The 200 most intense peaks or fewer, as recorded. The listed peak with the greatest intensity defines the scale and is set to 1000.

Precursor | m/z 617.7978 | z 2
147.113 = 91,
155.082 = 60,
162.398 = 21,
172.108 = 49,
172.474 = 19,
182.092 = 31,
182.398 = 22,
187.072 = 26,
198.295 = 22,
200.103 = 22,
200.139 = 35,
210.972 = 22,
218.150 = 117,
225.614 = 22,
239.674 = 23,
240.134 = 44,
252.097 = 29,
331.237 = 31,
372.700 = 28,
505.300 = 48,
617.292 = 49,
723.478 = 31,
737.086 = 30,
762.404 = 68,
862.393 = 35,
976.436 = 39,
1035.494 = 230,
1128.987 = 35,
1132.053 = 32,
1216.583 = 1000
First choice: QASGEQESSLAK
ID confidence: 99%
Calculated monoisotopic mass: 1233.5837 Da; Bond coverage: 6 of 11; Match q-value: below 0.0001; Protein match: Uncharacterized protein (8030474K03Rik, Q8BZY1); Protein positions: 322-333; Protein's organism: Mus musculus; Measured neutral mass: 1233.581 Da
Identified fragments:
1035.494	y(10)
218.150	y(2)
147.113	y(1)
762.404	y(7)
172.108	a(2)
505.300	y(5)
200.139	y(2)-H2O
182.092	b(2)-H2O
331.237	y(3)
372.700	y(7)-H2O^2+
200.103	b(2)

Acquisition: The sample analysed here came from Mus musculus. The sample: material: RNA pull-down eluate from differentiated neuronal cell lysate; extract: desthiobiotinylated RNA affinity purification. Cleavage enzyme: trypsin. Mass spectrometer: Q Exactive HF. Fragments with a clear isotope pattern were recalculated as singly charged ions.